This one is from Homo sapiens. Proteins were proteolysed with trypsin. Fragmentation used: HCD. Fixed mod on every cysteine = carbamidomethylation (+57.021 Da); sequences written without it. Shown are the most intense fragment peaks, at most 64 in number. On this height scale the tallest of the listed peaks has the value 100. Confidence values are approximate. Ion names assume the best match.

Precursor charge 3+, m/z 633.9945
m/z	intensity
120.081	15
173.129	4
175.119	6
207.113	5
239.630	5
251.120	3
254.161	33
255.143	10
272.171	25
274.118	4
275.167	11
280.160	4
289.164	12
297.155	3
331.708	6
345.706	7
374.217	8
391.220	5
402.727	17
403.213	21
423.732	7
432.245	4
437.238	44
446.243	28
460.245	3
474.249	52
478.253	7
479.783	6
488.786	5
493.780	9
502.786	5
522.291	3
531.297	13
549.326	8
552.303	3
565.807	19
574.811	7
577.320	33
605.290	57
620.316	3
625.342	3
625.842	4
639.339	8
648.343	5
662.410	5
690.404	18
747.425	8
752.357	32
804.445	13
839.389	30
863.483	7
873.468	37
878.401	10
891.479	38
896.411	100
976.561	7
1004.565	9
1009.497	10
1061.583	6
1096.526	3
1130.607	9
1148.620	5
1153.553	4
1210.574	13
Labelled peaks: 175.119 [y(1)]; 272.171 [y(2)]; 403.213 [y(3)]; 474.249 [y(4)]; 605.290 [y(5)]; 752.357 [y(6)]; 839.389 [y(7)]; 896.411 [y(8)]; 1009.497 [y(9)]; 1096.526 [y(10)]; 1153.553 [y(11)]; 1210.574 [y(12)]; 254.161 [b(2)]; 391.220 [b(3)]; 478.253 [b(4)]; 239.630 [b(4)²⁺]; 577.320 [b(5)]; 289.164 [b(5)²⁺]; 690.404 [b(6)]; 345.706 [b(6)²⁺]; 747.425 [b(7)]; 374.217 [b(7)²⁺]; 804.445 [b(8)]; 402.727 [b(8)²⁺]; 891.479 [b(9)]; 446.243 [b(9)²⁺]; 1004.565 [b(10)]; 502.786 [b(10)²⁺]; 1061.583 [b(11)]; 531.297 [b(11)²⁺]; 1148.620 [b(12)]; 574.811 [b(12)²⁺]; 648.343 [b(13)²⁺]; 255.143 [y(2)-NH3]; 878.401 [y(8)-H2O]; 460.245 [b(4)-H2O]; 280.160 [b(5)-H2O²⁺]; 873.468 [b(9)-H2O]; 437.238 [b(9)-H2O²⁺]; 493.780 [b(10)-H2O²⁺]; 522.291 [b(11)-H2O²⁺]; 1130.607 [b(12)-H2O]; 565.807 [b(12)-H2O²⁺]; 639.339 [b(13)-H2O²⁺]; 549.326 [a(5)]; 662.410 [a(6)]; 863.483 [a(9)]; 120.081 [F immonium]
Interpretation: RPHSVIGGSLGSFMAMPR
Probability: 99%
Mods: none
Intensity explained: 92%
Backbone bonds with an ion: 16 of 17
Protein: Cyclin-dependent kinase 17 (CDK17, Q00537)
Measured neutral mass: 1898.962 Da